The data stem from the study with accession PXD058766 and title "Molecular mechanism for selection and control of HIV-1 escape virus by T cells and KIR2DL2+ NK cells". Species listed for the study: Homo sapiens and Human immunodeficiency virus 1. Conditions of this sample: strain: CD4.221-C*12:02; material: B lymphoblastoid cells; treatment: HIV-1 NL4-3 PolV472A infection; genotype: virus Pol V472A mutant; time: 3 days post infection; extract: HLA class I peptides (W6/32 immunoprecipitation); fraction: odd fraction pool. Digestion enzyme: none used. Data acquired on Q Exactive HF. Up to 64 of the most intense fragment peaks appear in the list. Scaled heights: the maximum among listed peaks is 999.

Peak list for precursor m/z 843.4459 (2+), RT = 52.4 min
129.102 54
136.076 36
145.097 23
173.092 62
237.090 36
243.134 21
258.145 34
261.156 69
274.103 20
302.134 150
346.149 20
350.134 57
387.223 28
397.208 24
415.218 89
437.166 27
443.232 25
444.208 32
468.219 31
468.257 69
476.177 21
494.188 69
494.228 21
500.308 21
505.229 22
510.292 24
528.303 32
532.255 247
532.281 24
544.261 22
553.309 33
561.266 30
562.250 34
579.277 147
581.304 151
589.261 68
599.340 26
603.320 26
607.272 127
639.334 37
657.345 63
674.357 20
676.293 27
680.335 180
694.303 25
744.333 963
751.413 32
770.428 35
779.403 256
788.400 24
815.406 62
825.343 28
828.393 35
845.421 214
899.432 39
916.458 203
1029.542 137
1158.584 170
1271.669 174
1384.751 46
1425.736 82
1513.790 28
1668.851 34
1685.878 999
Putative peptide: TAEILELAGNAARDNK (near certain)
Modifications: none
Molecular formula: C70H120N22O26
Precursor error: +1.7 ppm
Cleavages seen: 12 of 15
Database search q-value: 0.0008
Observed mass: 1684.877 Da
Stretches of unproven order: T1-A2, R13-D14, N15-K16
Ions assigned:
129.102 54 y1-H2O
136.076 36 n/a
145.097 23 a2
173.092 62 b2
237.090 36 n/a
243.134 21 n/a
258.145 34 n/a
261.156 69 y2
274.103 20 n/a
302.134 150 b3
346.149 20 n/a
350.134 57 n/a
387.223 28 a4
397.208 24 b4-H2O
415.218 89 b4
437.166 27 n/a
443.232 25 n/a
444.208 32 n/a
468.219 31 n/a
468.257 69 n/a
476.177 21 n/a
494.188 69 n/a
494.228 21 n/a
500.308 21 a5
505.229 22 n/a
510.292 24 b5-H2O
528.303 32 b5
532.255 247 n/a
532.281 24 y4
544.261 22 n/a
553.309 33 n/a
561.266 30 n/a
562.250 34 n/a
579.277 147 n/a
581.304 151 n/a
589.261 68 n/a
599.340 26 n/a
603.320 26 y5
607.272 127 n/a
639.334 37 b6-H2O
657.345 63 b6
674.357 20 y6
676.293 27 n/a
680.335 180 n/a
694.303 25 n/a
744.333 963 n/a
751.413 32 n/a
770.428 35 b7
779.403 256 n/a
788.400 24 y7
815.406 62 n/a
825.343 28 n/a
828.393 35 y8-NH3
845.421 214 y8
899.432 39 y9-NH3
916.458 203 y9
1029.542 137 y10
1158.584 170 y11
1271.669 174 y12
1384.751 46 y13
1425.736 82 b14
1513.790 28 y14
1668.851 34 n/a
1685.878 999 prec